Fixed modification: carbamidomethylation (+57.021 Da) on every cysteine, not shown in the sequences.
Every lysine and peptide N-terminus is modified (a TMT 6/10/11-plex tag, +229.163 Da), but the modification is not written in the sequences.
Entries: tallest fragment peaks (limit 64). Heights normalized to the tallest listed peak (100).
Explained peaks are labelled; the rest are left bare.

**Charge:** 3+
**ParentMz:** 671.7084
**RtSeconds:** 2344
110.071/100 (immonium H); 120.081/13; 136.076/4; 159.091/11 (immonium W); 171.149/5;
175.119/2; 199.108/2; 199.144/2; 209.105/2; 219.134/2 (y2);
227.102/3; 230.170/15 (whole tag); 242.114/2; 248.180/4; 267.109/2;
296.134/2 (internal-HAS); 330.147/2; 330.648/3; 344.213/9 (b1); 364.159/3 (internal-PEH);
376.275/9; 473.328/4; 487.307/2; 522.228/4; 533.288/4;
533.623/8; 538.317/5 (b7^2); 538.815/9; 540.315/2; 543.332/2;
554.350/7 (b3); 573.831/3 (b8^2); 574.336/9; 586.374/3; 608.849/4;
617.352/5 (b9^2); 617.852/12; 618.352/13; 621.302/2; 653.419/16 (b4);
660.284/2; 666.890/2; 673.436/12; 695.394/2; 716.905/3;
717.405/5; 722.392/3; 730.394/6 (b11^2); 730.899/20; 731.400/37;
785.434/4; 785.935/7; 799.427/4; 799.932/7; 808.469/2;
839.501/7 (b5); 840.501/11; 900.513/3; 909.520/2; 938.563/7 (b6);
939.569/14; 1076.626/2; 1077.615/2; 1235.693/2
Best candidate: NPLVWVHASPEHVVVT
Confidence: almost certain, 99%
Mods: only the fixed ones; Chemical formula: C91[13C]4H146N23[15N]O24; Theoretical neutral mass: 2012.1046 Da; Explained intensity: 42%; Backbone bonds with an ion: 10 of 15; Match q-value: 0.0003; Protein's organism: Homo sapiens; Termini: one end was not made by the enzyme

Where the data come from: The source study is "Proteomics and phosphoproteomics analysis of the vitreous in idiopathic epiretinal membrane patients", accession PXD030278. The sample was taken from Homo sapiens. Sample details: material: vitreous humor. Digest: trypsin. Fragmentation was carried out by HCD, with Orbitrap Exploris 480 as the instrument.